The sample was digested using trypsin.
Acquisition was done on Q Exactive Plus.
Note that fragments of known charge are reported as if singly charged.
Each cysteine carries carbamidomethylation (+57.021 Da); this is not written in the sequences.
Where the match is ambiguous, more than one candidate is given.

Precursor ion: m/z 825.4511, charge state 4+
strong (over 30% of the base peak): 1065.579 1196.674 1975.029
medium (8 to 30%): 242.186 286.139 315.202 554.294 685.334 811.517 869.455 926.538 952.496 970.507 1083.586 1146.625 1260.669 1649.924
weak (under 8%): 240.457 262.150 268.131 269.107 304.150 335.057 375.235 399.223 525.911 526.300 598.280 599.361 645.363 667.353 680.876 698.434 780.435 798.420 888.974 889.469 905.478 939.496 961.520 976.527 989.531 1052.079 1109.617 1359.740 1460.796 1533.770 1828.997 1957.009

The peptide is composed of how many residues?
31 residues in total.

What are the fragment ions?
315.202 -> y3; 599.361 -> y5; 698.434 -> y6; 811.517 -> y7; 926.538 -> y8; 1146.625 -> y10; 1260.669 -> y11; 1359.740 -> y12; 1460.796 -> y13; 888.974 -> y17(2+); 939.496 -> y18(2+); 1975.029 -> y19; 1052.079 -> y20(2+); 961.520 -> y27(3+); 304.150 -> b3; 554.294 -> b5; 685.334 -> b6; 798.420 -> b7; 869.455 -> b8; 970.507 -> b9; 1083.586 -> b10; 1196.674 -> b11; 1957.009 -> y19-H2O; 286.139 -> b3-H2O; 399.223 -> b4-H2O; 952.496 -> b9-H2O; 1065.579 -> b10-H2O; 526.300 -> a5; 242.186 -> int(LK); 269.107 -> int(HM)

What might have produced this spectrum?
1. TTTIHMLATLLKPTSGTATVNGYDIVRQPAK - confident

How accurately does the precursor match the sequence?
That is an error of -0.1 ppm, since the calculated m/z is 825.4512.

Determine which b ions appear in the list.
b3, b5, b6, b7, b8, b9, b10 and b11.

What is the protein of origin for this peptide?
ABC efflux transporter, ATP-binding protein, Drug Exporter-1 (DrugE1) Family (NVIE_025090, A0A060HMQ6), residues 42 to 72.

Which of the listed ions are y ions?
y3, y5, y6, y7, y8, y10, y11, y12, y13, y17, y18, y19, y20 and y27.